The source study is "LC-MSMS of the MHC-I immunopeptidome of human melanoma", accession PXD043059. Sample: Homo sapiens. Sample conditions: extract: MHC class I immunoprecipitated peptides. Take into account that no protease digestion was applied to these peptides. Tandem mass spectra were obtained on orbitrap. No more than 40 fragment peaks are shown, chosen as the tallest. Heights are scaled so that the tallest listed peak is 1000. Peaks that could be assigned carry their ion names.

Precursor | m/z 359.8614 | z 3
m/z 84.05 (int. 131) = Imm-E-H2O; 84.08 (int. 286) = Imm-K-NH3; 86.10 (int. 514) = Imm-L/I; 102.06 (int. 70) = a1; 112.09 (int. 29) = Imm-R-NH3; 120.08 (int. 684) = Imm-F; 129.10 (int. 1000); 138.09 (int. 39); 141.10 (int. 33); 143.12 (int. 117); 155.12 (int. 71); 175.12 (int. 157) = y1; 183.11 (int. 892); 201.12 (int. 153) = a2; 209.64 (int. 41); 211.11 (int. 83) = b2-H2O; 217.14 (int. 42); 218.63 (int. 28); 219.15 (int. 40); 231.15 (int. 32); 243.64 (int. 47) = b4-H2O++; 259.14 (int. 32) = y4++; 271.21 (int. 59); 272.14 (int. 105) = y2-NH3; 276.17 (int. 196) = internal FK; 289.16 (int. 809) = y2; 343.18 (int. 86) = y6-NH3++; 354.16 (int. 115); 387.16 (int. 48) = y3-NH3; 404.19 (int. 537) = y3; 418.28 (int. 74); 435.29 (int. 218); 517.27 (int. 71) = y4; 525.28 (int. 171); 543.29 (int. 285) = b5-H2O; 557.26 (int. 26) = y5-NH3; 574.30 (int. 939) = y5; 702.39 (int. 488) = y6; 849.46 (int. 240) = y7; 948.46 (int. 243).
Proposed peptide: EVFKGIDNR (0.99)
Elemental formula: C47H76N14O15 | Mass error: +0.8 ppm | Explained intensity: 65% | Backbone bonds with an ion: 7 of 8 | Order not shown by the fragments: E1-V2